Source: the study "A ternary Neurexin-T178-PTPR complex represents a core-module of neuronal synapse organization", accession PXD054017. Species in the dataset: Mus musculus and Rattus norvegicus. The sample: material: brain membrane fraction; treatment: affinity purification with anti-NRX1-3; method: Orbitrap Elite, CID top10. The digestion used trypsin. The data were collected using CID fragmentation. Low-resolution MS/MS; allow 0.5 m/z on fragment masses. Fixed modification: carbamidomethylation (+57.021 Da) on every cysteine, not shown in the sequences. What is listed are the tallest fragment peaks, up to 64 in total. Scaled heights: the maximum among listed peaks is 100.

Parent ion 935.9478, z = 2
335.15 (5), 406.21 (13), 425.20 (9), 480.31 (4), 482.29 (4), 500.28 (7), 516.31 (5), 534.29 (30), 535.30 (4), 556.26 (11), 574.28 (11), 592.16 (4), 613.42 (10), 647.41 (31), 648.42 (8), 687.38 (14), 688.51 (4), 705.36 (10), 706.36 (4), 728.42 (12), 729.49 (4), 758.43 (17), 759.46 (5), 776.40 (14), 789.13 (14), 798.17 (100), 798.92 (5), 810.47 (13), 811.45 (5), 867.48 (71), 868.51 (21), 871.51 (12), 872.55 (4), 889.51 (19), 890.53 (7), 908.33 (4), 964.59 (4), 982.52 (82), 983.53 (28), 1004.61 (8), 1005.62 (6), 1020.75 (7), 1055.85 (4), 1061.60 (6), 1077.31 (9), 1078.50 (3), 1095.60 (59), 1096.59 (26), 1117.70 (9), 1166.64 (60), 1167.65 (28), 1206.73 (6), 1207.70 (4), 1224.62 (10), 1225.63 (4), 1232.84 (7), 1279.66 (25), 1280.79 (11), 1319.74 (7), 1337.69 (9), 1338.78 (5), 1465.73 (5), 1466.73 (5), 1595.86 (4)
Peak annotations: [(335.15, "y2+ +CR"), (406.21, "y3+ +A"), (534.29, "y4+ +Q"), (647.41, "y5+ +I"), (810.47, "y6+ +Y"), (867.48, "y7+ +G"), (982.52, "y8+ +D"), (1095.60, "y9+ +L"), (1166.64, "y10+ +A"), (1279.66, "y11+ +L"), (798.17, "y14++ +PSM"), (592.16, "b5+"), (705.36, "b6+ +L"), (776.40, "b7+ +A"), (889.51, "b8+ +L"), (1004.61, "b9+ +D"), (1061.60, "b10+ +G"), (1224.62, "b11+ +Y"), (1337.69, "b12+ +I"), (1465.73, "b13+ +Q"), (516.31, "y4-H2O+"), (964.59, "y8-H2O+"), (789.13, "y14-H2O++"), (574.28, "b5-H2O+"), (687.38, "b6-H2O+"), (758.43, "b7-H2O+"), (1206.73, "b11-H2O+"), (1319.74, "b12-H2O+"), (871.51, "b8-H2O+ or y15++"), (535.30, "y4+ isotope"), (648.42, "y5+ isotope"), (688.51, "b6-H2O+ isotope"), (706.36, "b6+ isotope"), (759.46, "b7-H2O+ isotope"), (811.45, "y6+ isotope"), (868.51, "y7+ isotope"), (890.53, "b8+ isotope"), (983.53, "y8+ isotope"), (1005.62, "b9+ isotope"), (1096.59, "y9+ isotope"), (1167.65, "y10+ isotope"), (1207.70, "b11-H2O+ isotope"), (1225.63, "b11+ isotope"), (1280.79, "y11+ isotope"), (1338.78, "b12+ isotope"), (1466.73, "b13+ isotope")]
Candidate: EFPSMLALDGYIQACR (99%)
Mass error: +3.0 ppm; Share of listed intensity explained: 88%; Backbone bonds with an ion: 11 of 15; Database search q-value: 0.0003